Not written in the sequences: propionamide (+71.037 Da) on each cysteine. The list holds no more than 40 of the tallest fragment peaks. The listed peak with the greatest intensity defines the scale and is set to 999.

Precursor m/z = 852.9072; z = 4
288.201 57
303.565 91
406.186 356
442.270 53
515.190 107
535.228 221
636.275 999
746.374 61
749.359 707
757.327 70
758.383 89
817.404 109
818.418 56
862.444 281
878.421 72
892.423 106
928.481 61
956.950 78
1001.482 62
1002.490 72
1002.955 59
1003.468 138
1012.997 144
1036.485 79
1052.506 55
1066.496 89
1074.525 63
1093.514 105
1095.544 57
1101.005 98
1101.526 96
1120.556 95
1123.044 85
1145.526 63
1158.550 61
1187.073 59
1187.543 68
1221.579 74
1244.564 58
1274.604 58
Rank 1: AGLPCQDLEFVQFHPTGIYGAGCLITEGCR
Confidence: 90%
PTMs: only the fixed ones
Molecular formula: C150H230N40O45S3
Precursor mass error: -3.0 ppm
Explained intensity: 63%
Cleavages seen: 11 of 29
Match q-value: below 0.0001
Organism: Bos taurus
Observed mass: 3407.600 Da
Stretches of unproven order: A1-F10, V11-I18, G28-R30
Explained peaks: y3+ = 406.186; internal PCQD = 515.190; y4+ = 535.228; y5+ = 636.275; y6+ = 749.359; y7+ = 862.444; b18++ = 1012.997; y8+ = 1036.485; y9+ = 1093.514; b20++ = 1123.044; b10+ = 1145.526; b21++ = 1158.550; b22++ = 1187.073; y11+ = 1221.579

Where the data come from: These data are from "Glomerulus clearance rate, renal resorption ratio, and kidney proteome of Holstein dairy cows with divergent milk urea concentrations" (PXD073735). The sample was prepared from Bos taurus. Proteolytic enzyme: trypsin. Data acquired on Q Exactive HF.